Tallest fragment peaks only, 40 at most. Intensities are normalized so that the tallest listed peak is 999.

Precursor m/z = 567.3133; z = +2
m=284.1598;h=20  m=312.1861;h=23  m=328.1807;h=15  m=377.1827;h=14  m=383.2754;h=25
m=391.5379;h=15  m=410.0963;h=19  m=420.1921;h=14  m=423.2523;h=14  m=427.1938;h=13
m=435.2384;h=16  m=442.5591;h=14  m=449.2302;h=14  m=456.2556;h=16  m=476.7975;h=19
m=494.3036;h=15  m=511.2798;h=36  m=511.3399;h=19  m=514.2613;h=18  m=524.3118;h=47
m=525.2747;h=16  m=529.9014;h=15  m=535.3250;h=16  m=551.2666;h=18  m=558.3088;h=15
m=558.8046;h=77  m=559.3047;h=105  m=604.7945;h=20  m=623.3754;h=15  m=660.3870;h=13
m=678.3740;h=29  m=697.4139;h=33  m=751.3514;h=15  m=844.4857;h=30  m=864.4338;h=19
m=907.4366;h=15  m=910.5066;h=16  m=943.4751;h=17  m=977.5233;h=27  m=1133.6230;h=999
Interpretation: RLLQWFDR
Probability: 99%
PTMs: none
Calculated monoisotopic mass: 1132.6142 Da
Intensity explained: 73%
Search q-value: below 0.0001
Species: Caulobacter vibrioides
Precursor neutral mass: 1132.612 Da
Residues whose order the peaks leave open: D7-R8
Annotated peaks: 751.35 (y5); 864.43 (y6); 977.52 (y7); 383.28 (b3); 511.34 (b4); 697.41 (b5); 844.49 (b6); 420.19 (y3-NH3); 494.30 (b4-NH3); 558.31 (precursor-H2O++); 558.80 (precursor-NH3++); 1133.62 (precursor); 559.30 (precursor-NH3++ M+1)

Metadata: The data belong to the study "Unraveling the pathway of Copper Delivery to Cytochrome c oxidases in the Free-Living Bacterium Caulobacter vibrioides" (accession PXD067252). The specimen is from Caulobacter vibrioides NA1000. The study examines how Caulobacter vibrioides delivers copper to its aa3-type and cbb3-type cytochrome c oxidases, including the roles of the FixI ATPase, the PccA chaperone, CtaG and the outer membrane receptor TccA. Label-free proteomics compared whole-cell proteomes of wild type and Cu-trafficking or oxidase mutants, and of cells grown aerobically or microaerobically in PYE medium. Experimental condition: strain: NA1000; material: whole cells. For digestion, trypsin was used. MS instrument: timsTOF Pro.